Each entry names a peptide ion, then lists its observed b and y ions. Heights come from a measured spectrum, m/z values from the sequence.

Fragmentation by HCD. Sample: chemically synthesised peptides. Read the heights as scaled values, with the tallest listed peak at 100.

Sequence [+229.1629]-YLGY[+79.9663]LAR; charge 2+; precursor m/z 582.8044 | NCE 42
[175.119,100] "y(1)"; [246.156,14] "y(2)"; [359.240,6] "y(3)"; [393.234,46] "b(1)"; [506.318,23] "b(2)"; [563.339,72] "b(3)"
[602.270,2] "y(4)"; [659.291,17] "y(5)"; [772.375,22] "y(6)"; [806.369,53] "b(4)"; [919.453,13] "b(5)"

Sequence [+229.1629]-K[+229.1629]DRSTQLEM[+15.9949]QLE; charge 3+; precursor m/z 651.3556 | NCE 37
[148.060,28] "y(1)"; [261.145,14] "y(2)"; [294.218,2] "b(1)^2"; [351.731,9] "b(2)^2"; [429.782,3] "b(3)^2"; [523.822,4] "b(5)^2"
[587.428,2] "b(1)"; [587.851,29] "b(6)^2"; [644.393,20] "b(7)^2"; [702.455,8] "b(2)"; [708.914,100] "b(8)^2"; [782.432,24] "b(9)^2"
[846.461,10] "b(10)^2"

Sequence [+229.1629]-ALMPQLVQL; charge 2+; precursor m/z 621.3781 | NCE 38
[132.102,4] "y(1)"; [260.160,10] "y(2)"; [301.207,7] "b(1)"; [359.229,1] "y(3)"; [414.291,25] "b(2)"; [545.332,100] "b(3)"
[642.385,3] "b(4)"; [770.443,76] "b(5)"; [883.527,29] "b(6)"; [982.596,6] "b(7)"

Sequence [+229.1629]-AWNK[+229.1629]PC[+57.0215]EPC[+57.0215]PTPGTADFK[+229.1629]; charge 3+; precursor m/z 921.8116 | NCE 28
[301.207,15] "b(1)"; [376.276,9] "y(1)"; [479.797,22] "b(4)^2"; [482.769,37] "y(7)^2"; [487.287,9] "b(2)"; [523.344,60] "y(2)"
[581.819,14] "y(9)^2"; [601.330,7] "b(3)"; [608.339,8] "b(6)^2"; [638.371,11] "y(3)"; [661.834,3] "y(10)^2"; [672.860,86] "b(7)^2"
[709.408,10] "y(4)"; [710.361,24] "y(11)^2"; [721.387,17] "b(8)^2"; [774.882,4] "y(12)^2"; [801.402,88] "b(9)^2"; [810.456,8] "y(5)"
[849.928,5] "b(10)^2"; [867.477,10] "y(6)"; [900.452,99] "b(11)^2"; [903.424,8] "y(14)^2"; [958.587,20] "b(4)"; [964.530,100] "y(7)"
[977.489,8] "b(13)^2"; [1028.013,8] "b(14)^2"; [1063.532,4] "b(15)^2"; [1065.578,7] "y(8)"; [1082.053,5] "y(15)^2"; [1121.045,28] "b(16)^2"
[1139.074,6] "y(16)^2"; [1162.631,46] "y(9)"; [1215.671,4] "b(6)"; [1232.114,10] "y(17)^2"; [1344.714,23] "b(7)"; [1419.714,24] "y(11)"
[1601.797,7] "b(9)"

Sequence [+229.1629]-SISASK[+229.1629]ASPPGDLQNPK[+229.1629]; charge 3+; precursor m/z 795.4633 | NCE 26
[473.328,38] "y(2)"; [516.826,15] "b(6)^2"; [517.318,8] "b(3)"; [552.345,23] "b(7)^2"; [587.371,15] "y(3)"; [588.355,8] "b(4)"
[595.861,100] "b(8)^2"; [597.838,85] "y(9)^2"; [715.430,8] "y(4)"; [778.938,100] "b(12)^2"; [828.514,38] "y(5)"; [835.480,15] "b(13)^2"
[899.509,23] "b(14)^2"; [956.531,31] "b(15)^2"; [1190.714,15] "b(8)"; [1194.668,15] "y(9)"